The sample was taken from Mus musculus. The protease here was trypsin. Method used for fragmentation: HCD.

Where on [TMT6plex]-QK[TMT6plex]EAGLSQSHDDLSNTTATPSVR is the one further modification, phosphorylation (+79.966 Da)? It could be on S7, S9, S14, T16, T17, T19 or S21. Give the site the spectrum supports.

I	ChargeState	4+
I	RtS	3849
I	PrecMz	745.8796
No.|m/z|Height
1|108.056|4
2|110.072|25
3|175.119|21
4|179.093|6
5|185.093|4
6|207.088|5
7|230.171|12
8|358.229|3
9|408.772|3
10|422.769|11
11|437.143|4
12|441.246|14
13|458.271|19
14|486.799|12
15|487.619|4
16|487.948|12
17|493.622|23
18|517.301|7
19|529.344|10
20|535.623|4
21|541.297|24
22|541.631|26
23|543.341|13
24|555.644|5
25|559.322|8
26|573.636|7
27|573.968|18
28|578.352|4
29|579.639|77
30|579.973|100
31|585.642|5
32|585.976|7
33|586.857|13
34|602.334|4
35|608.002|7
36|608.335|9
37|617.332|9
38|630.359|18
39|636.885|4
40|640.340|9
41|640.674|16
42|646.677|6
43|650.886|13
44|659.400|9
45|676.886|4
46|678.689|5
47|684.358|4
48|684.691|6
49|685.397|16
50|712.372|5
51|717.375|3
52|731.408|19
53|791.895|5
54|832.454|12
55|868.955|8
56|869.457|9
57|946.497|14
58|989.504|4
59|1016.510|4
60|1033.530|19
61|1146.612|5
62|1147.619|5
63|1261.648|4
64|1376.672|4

Placement on S9 fits b7++ at 586.857 and b8++ at 650.886; placement on S7 does not. Ion evidence (y10 at 1033.530, y11 at 1146.612 and y13 at 1376.672) fits S9, not S14. The ion evidence from y8 at 832.454, y9 at 946.497 and y10 at 1033.530 matches a modified S9 and not a modification on T16. Modified at S9: [TMT6plex]-QK[TMT6plex]EAGLSQS[Phospho]HDDLSNTTATPSVR.

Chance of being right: 95%
Ion assignments: 175.12 (y1); 458.27 (y4); 559.32 (y5); 630.36 (y6); 731.41 (y7); 832.45 (y8); 946.50 (y9); 1033.53 (y10); 1146.61 (y11); 1261.65 (y12); 1376.67 (y13); 358.23 (b1); 422.77 (b3++); 486.80 (b5++); 543.34 (b6++); 586.86 (b7++); 650.89 (b8++); 441.25 (y4-NH3); 1016.51 (y10-NH3); 685.40 (b9-H3PO4++); 868.96 (b12-H3PO4++); 110.07 (imm H); 230.17 (intact tag); 869.46 (b12-H3PO4++ 13C); 1147.62 (y11 13C)